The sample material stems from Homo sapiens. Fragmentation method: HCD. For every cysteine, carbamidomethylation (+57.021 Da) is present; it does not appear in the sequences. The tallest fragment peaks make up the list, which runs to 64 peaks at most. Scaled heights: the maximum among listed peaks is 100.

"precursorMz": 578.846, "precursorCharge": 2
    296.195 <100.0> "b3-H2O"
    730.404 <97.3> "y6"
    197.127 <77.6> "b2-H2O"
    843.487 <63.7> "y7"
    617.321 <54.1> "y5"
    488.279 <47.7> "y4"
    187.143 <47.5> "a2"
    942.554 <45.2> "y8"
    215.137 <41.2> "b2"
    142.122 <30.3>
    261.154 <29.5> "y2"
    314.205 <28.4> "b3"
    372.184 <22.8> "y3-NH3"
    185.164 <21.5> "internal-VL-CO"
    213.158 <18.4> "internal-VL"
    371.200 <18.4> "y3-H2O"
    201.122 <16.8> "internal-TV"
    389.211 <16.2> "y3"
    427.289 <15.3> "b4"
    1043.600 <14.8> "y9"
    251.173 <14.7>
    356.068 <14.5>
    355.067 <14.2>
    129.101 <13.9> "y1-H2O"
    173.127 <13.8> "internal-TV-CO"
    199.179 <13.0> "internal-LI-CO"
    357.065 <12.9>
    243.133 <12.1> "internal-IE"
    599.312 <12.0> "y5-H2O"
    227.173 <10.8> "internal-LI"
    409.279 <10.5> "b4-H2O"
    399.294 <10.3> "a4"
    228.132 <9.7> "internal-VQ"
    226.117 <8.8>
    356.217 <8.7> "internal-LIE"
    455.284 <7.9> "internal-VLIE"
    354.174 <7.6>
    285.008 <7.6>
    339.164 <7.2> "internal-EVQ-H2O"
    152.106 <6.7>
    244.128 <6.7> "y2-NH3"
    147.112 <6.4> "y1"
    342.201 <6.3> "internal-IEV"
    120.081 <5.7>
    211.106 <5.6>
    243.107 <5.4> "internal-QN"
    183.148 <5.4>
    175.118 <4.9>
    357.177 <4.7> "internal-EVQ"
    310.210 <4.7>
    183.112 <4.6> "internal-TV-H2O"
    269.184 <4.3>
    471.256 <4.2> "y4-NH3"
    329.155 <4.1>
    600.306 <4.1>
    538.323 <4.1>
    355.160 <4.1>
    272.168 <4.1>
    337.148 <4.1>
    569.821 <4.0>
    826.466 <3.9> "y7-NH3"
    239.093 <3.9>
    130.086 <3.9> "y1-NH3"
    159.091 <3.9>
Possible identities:
1. ITVLIEVQNK (confidence 99%)
Chemical formula: C52H93N13O16 | Calculated monoisotopic mass: 1155.6863 Da | Explained intensity: 84% | Bonds covered: 9 of 9 | Protein match: Fasciculation and elongation protein zeta-1 (FEZ1, Q99689) | Taxon: Homo sapiens